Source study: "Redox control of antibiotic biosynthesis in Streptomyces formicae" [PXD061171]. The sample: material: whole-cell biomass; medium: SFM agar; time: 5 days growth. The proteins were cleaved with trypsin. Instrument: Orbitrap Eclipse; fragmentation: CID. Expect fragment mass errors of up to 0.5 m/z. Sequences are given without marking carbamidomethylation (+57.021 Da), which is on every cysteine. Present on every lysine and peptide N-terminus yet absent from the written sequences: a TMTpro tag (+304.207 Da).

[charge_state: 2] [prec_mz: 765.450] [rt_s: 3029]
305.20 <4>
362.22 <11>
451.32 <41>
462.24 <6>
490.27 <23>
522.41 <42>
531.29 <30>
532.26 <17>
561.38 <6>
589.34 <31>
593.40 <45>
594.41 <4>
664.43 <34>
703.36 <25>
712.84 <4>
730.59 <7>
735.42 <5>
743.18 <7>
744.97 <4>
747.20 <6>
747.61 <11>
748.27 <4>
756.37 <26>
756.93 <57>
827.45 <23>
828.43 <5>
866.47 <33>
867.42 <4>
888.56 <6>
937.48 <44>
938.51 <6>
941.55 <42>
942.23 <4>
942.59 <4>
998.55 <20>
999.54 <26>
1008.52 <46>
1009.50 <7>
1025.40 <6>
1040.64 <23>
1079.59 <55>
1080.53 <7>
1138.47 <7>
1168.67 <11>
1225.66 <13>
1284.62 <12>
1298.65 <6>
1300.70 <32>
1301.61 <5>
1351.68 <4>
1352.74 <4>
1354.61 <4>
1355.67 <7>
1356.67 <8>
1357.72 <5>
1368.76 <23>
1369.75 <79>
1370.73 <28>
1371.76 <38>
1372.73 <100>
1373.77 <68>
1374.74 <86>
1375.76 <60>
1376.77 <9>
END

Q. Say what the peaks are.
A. 451.32 [y_1], 522.41 [y_2], 593.40 [y_3], 664.43 [y_4], 827.45 [y_5], 941.55 [y_6], 1040.64 [y_7], 1168.67 [y_8], 362.22 [b_1], 490.27 [b_2], 589.34 [b_3], 703.36 [b_4], 866.47 [b_5], 937.48 [b_6], 1008.52 [b_7], 1079.59 [b_8], 462.24 [a_2], 561.38 [a_3], 756.93 [precursor-18^2], 594.41 [y_3+i], 828.43 [y_5+i], 867.42 [b_5+i], 938.51 [b_6+i], 1009.50 [b_7+i], 1080.53 [b_8+i]

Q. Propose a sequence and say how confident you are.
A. GQVNYAAAK
How sure: very strong, 99%

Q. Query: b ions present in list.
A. b1, b2, b3, b4, b5, b6, b7 and b8.

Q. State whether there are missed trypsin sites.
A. Missed sites: 0.